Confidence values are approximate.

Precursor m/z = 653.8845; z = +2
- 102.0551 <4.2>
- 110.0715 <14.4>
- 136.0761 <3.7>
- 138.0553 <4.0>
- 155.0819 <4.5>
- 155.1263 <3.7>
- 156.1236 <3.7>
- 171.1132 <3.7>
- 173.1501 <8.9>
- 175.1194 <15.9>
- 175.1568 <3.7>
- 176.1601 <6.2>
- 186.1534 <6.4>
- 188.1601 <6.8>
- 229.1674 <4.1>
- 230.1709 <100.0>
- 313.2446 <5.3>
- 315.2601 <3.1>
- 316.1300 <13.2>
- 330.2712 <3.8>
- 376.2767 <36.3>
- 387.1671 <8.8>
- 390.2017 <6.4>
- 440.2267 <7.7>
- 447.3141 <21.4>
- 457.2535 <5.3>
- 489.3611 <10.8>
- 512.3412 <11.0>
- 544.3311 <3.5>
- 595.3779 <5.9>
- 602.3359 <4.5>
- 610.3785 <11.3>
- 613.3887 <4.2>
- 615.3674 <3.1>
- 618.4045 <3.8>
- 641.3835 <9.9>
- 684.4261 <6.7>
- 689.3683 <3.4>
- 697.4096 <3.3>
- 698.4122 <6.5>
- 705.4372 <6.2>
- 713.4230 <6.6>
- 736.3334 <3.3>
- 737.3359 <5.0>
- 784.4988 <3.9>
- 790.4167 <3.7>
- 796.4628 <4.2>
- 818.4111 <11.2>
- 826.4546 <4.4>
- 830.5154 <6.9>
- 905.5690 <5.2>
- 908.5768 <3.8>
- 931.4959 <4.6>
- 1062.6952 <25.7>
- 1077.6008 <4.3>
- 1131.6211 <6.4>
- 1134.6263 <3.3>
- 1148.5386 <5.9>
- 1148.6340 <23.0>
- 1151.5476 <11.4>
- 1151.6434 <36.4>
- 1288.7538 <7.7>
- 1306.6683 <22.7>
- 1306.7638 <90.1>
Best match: [+42.0106]-SDK[+229.1629]SELK[+229.1629]
Assignment confidence: almost certain, 99%
Chemical formula: C51[13C]8H101N11[15N]2O19
Precursor error: -0.1 ppm
Share of listed intensity explained: 44%
Backbone bonds with an ion: 5 of 6
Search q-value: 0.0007
Protein match: Cytoplasmic dynein 1 intermediate chain 2 (DYNC1I2, Q13409)
Protein's organism: Homo sapiens
Assignments: a1 102.0551, cleaved tag 230.1709, y1 376.2767, y2 489.3611, b3 602.3359, y3 618.4045, b4 689.3683, y4 705.4372, a5 790.4167, b5 818.4111, b6 931.4959, y5 1062.6952, precursor 1306.7638

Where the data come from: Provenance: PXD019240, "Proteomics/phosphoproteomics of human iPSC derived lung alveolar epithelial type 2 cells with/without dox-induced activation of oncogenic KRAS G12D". The sample was sourced from Homo sapiens. Sample details: strain: iPSC line with NKX2-1 GFP and SFTPC tdTomato reporters; material: iPSC-derived alveolar epithelial type 2 cells; genotype: doxycycline-inducible KRAS G12D in AAVS1; extract: whole proteome; tmt mix: doxycycline vs vehicle. Cleaved with trypsin. Instrument for these spectra: Q Exactive HF-X. Multiply charged fragments may be listed at their singly charged m/z, since the data were charge-deconvoluted.